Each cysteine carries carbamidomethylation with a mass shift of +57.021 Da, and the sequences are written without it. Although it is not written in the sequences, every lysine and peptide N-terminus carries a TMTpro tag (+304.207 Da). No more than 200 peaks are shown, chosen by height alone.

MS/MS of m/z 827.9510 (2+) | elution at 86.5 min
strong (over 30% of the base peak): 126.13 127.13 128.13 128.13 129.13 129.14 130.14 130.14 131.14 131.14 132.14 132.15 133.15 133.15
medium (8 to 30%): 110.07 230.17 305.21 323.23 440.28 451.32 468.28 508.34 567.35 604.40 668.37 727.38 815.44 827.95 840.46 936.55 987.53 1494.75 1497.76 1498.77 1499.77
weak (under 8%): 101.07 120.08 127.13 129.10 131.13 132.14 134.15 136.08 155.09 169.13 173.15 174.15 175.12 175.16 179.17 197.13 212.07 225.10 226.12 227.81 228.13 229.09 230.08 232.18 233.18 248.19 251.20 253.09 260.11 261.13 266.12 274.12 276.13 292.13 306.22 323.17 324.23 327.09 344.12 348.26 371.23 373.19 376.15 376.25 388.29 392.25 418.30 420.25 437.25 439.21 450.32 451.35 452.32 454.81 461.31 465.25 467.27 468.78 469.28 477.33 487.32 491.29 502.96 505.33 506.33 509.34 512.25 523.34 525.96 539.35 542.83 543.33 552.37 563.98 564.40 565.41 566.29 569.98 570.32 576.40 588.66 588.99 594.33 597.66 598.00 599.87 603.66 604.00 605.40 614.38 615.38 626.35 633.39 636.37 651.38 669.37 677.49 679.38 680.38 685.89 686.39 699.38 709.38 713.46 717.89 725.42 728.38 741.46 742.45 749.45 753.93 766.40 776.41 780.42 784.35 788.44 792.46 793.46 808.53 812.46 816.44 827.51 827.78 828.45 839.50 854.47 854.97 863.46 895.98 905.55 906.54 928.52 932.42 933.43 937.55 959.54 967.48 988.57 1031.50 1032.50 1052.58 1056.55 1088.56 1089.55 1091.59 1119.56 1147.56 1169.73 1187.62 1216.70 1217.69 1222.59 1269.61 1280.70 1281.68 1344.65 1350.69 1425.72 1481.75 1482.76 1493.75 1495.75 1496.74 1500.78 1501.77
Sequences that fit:
* YVCLFCGK | 99%
Theoretical neutral mass: 1653.8868 Da | Explained intensity: 75% | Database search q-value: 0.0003 | Source protein: Ubiquitin carboxyl-terminal hydrolase 34 (USP34, Q70CQ2) | Protein positions: 212-219 | Taxon: Homo sapiens | Neutral mass: 1653.887 Da | Stretches of unproven order: none
Peak assignments: y1 at 451.32, y2 at 508.34, y3 at 668.37, y4 at 815.44, y5 at 928.52, y6 at 1088.56, y7 at 1187.62, b1 at 468.28, b2 at 567.35, b3 at 727.38, b4 at 840.46, b5 at 987.53, b6 at 1147.56, a1 at 440.28, a2 at 539.35, a3 at 699.38, a4 at 812.46, a5 at 959.54, a6 at 1119.56, precursor^2+ at 827.95, internal-VCL at 373.19, F immonium at 120.08, Y immonium at 136.08, whole tag at 305.21, reporter at 126.13, reporter at 127.13, reporter at 127.13, reporter at 128.13, reporter at 128.13, reporter at 129.13, reporter at 129.14, reporter at 130.14, reporter at 130.14, reporter at 131.13, reporter at 131.14, reporter at 131.14, reporter at 132.14, reporter at 132.14, reporter at 132.15, reporter at 133.15, reporter at 133.15, reporter at 134.15, whole tag iso1 at 306.22, y1 iso1 at 452.32, b1 iso1 at 469.28, y3 iso1 at 669.37, b3 iso1 at 728.38, y4 iso1 at 816.44, precursor^2+ iso1 at 828.45, y6 iso1 at 1089.55

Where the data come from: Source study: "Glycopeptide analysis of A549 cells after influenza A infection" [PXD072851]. The proteins were cleaved with trypsin. Peptides were fragmented with HCD.